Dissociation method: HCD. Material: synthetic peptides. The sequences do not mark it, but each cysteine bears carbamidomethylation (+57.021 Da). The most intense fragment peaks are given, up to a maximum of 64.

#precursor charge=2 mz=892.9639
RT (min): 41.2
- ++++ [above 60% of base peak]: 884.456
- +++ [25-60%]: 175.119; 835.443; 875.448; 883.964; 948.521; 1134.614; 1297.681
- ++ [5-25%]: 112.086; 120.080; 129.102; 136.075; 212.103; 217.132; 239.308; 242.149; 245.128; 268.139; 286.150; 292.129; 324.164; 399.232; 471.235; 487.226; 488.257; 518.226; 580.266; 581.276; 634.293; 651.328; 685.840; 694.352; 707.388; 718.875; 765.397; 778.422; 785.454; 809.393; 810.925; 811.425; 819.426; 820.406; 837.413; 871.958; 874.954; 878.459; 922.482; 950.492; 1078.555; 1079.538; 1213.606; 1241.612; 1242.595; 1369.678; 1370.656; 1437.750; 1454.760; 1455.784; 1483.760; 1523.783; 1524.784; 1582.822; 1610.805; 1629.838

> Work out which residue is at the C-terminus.
R, that is, arginine.

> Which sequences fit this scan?
1. FPSRYWLGAYQLQR: almost certain, 99%

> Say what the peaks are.
112.086 -> imm R-NH3; 120.080 -> imm F; 136.075 -> imm Y; 175.119 -> y(1); 217.132 -> a(2); 242.149 -> int(QL); 245.128 -> b(2); 286.150 -> y(2)-NH3; 292.129 -> int(YQ); 399.232 -> y(3)-NH3; 471.235 -> b(4)-NH3; 488.257 -> b(4); 634.293 -> b(5)-NH3; 651.328 -> b(5); 707.388 -> y(5); 718.875 -> y(11)-NH3²⁺; 778.422 -> y(6); 810.925 -> y(13)-NH3²⁺; 811.425 -> y(13)-NH3²⁺+i; 819.426 -> y(13)²⁺; 835.443 -> y(7); 837.413 -> b(6); 883.964 -> prec-H2O²⁺; 884.456 -> prec-NH3²⁺; 948.521 -> y(8); 950.492 -> b(7); 1078.555 -> b(9); 1134.614 -> y(9); 1241.612 -> b(10); 1297.681 -> y(10); 1369.678 -> b(11); 1523.783 -> y(12)-NH3; 1524.784 -> y(12)-NH3+i; 1582.822 -> a(13); 1610.805 -> b(13)

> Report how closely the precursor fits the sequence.
From the calculated m/z, 892.9652, an error of -1.4 ppm follows.

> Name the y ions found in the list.
y1, y5, y6, y7, y8, y9, y10 and y13.

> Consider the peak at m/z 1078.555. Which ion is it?
Peak at m/z 1078.555, assigned b(9): the first 9 residues (FPSRYWLGA), charge 1+.